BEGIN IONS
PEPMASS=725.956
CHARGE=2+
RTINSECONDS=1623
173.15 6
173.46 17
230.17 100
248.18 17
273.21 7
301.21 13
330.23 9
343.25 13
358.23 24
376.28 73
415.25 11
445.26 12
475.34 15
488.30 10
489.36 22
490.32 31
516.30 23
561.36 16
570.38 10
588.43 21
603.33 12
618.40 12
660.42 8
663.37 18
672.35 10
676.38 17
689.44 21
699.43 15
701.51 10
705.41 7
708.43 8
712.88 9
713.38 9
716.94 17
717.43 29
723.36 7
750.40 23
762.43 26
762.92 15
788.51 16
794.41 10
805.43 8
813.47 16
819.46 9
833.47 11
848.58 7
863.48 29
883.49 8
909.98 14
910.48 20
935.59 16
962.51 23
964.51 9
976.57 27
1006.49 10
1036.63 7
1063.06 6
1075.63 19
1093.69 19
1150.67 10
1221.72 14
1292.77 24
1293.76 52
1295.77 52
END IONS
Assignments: y1 = 376.28, y2 = 475.34, y3 = 588.43, y4 = 701.51, y5 = 848.58, y8 = 1093.69, b1 = 358.23, b2 = 445.26, b3 = 516.30, b4 = 603.33, b5 = 750.40, b6 = 863.48, b7 = 976.57, b8 = 1075.63, a1 = 330.23, a3 = 488.30, whole tag = 230.17
Putative IDs:
1) (tmt)-QSASFILVK(tmt) - 0.99
Mods: a TMT 6/10/11-plex tag on the N-terminus and a TMT 6/10/11-plex tag on K9
Chemical formula: C62[13C]8H117N13[15N]2O17
Calculated mass: 1449.8961 Da
Intensity explained: 37%
Cleavages seen: 8 of 8
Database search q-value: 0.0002
Species: Homo sapiens
Precursor neutral mass: 1449.897 Da
Stretches of unproven order: none
Likely interfering peptide: (tmt)-ANTFVAELK(tmt), 2+, precursor 725.94. Ions: b2 = 415.25, y2 = 489.36, y3 = 618.40, b4 = 663.37, y4 = 689.44, b5 = 762.43, y5 = 788.51, b6 = 833.47, b7 = 962.51, y7 = 1036.63, y8 = 1150.67

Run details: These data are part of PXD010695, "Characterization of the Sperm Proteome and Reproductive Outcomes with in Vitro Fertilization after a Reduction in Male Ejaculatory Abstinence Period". Species sampled: Homo sapiens. Experimental condition: material: sperm from semen; clinical group: normal. The peptides result from digestion with trypsin. MS/MS on Orbitrap Fusion, fragmentation by HCD.